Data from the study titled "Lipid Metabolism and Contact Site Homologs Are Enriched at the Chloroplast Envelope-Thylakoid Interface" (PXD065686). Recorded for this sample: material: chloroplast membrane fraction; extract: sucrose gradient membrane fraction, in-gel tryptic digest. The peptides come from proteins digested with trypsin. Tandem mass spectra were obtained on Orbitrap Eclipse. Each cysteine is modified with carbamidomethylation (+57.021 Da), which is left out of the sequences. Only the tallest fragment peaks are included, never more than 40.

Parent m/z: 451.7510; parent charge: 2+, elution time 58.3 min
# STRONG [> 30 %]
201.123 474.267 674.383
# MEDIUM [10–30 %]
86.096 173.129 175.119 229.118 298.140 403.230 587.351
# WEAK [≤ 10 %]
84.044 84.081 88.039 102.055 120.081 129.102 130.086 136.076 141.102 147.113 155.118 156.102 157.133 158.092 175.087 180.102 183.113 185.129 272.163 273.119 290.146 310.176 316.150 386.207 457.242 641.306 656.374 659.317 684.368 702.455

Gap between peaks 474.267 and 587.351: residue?
They sit 113.084 apart, and that matches leucine or isoleucine (L/I) (residue mass 113.084).

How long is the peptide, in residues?
It has 8 residues.

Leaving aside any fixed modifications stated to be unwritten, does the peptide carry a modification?
No modification to report.

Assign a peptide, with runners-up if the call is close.
- DLSLAIDR, probability 0.99

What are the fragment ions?
ion	m/z
L/I immonium	86.096
a1	88.039
int. LA-CO	157.133
y1-NH3	158.092
y1	175.119
int. LA	185.129
a2	201.123
b2	229.118
int. SLA	272.163
y2-NH3	273.119
y2	290.146
b3-H2O	298.140
b3	316.150
y3-NH3	386.207
y3	403.230
y4-NH3	457.242
y4	474.267
y5	587.351
y6-H2O	656.374
y6	674.383